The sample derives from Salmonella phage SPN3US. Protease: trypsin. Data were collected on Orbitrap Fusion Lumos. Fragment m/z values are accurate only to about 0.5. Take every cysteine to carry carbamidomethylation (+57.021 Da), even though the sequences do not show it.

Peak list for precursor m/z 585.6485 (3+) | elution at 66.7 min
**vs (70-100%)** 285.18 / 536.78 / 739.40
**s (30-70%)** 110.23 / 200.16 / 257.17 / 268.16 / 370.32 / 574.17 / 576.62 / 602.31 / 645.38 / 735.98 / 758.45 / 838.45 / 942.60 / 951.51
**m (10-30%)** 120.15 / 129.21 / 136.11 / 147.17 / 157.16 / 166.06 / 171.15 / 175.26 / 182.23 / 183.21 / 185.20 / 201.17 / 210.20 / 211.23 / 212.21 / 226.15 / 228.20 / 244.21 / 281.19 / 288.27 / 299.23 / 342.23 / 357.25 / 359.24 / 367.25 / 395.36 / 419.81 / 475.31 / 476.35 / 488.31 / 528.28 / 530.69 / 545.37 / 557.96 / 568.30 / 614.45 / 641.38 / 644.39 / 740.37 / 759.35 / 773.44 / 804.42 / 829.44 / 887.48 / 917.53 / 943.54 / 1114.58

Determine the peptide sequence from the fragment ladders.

The precursor's neutral mass is 1753.924 Da, given m/z 585.6485 and charge 3+.

y-ion series, C-terminus onward, starting at 19.018 (water plus a proton):
y1 175.26: +156.24 = R
y2 288.27: +113.01 = L/I
y3 359.24: +70.97 = A
y4 488.31: +129.07 = E
y5 602.31: +114.00 = N
y6 739.40: +137.09 = H
y7 838.45: +99.05 = V
y8 951.51: +113.06 = L/I
y9 1114.58: +163.07 = Y
From the final y ion to the full peptide (MH+): 640.35 = a gap, not read here

The b-ion series, read from the N-terminus, with a start of 1.007 (one proton):
b2 285.18: +284.17 = a gap that may be F + H, or H + M(+15.99), or K/Q + R (this step gives no order)
b(n) 528.28: +243.10 = a gap that may be D + K/Q, or E + N, or G + W, or R + S (this step gives no order)
b(n) 641.38: +113.10 = L/I
b(n) 917.53: +276.15 = a gap that may be E + F, or E + M(+15.99), or L/I + Y (this step gives no order)

Result: {284.17}{243.10}LYLVHNEALR, incomplete where a mass is shown. Mass does not tell L from I, so L stands for either.

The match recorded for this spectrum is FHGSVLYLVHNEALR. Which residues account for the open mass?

284.17 = FH (calculated 284.127)
243.10 = GSV (calculated 243.122)
Calculated mass 1753.926 Da; observed 1753.924 Da.

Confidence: 0.99
Fragment annotation:
175.26: y1 +R
288.27: y2 +L
359.24: y3 +A
488.31: y4 +E
602.31: y5 +N
739.40: y6 +H
370.32: y6++
838.45: y7 +V
419.81: y7++
951.51: y8 +L
476.35: y8++
1114.58: y9 +Y
557.96: y9++
614.45: y10++ +L
735.98: y13++ +GSV
536.78: y14+++ +H
285.18: b2 +FH
528.28: b5 +GSV
641.38: b6 +L
917.53: b8 +YL
157.16: y1-H2O
568.30: b10-H2O++
257.17: a2
342.23: b3 or y3-NH3
804.42: b7 or y14++
110.23: imm(H)
120.15: imm(F)
136.11: imm(Y)
740.37: y6 isotope